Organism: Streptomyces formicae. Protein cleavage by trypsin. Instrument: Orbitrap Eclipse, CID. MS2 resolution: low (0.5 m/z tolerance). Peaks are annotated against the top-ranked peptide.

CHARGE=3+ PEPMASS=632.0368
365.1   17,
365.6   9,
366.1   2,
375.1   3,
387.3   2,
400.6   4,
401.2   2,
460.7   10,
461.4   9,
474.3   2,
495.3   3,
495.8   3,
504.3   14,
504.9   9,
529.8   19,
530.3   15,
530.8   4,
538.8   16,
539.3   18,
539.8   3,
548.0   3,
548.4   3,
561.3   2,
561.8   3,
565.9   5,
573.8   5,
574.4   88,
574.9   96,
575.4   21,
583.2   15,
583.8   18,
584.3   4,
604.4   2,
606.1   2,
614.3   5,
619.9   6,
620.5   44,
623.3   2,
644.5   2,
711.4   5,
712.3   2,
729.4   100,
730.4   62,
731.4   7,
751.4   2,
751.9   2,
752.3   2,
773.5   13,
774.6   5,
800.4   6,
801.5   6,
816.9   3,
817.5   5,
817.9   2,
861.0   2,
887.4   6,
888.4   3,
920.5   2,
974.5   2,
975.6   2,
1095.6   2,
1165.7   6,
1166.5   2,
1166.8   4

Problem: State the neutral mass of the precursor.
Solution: Mass (neutral) 1893.089 Da, computed as (m/z − 1.00728) × 3.

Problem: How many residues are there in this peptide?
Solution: Length: 15 residues.

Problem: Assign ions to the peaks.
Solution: 375.1 y3+ +LSR; 474.3 y4+ +V; 729.4 y7+ +PGT; 365.1 y7++; 800.4 y8+ +A; 400.6 y8++; 887.4 y9+ +S; 974.5 y10+ +S; 561.3 y11++ +F; 644.5 b3+ +(+304.21)-LLL; 773.5 b4+ +E; 920.5 b5+ +F; 460.7 b5++; 504.3 b6++ +S; 1165.7 b8+ +SA; 583.8 b8++; 816.9 b13++; 614.3 y6-H2O+; 538.8 b7-H2O++; 574.4 b8-H2O++; 751.4 b12-H2O++; 730.4 y7+ 13C; 774.6 b4+ 13C; 888.4 y9+ 13C; 975.6 y10+ 13C; 1166.5 b8+ 13C

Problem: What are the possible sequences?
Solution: (+304.21)-LLLEFSSAPGTVLSR
Chance of being right: 99%

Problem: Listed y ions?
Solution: y3, y4, y7, y8, y9, y10 and y11.

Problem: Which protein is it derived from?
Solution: Transcriptional regulatory protein CseB (KY5_4501c, A0A291QCT8), residues 176 to 190; number of other genes with the same peptide: 1.

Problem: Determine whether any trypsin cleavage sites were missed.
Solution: Zero.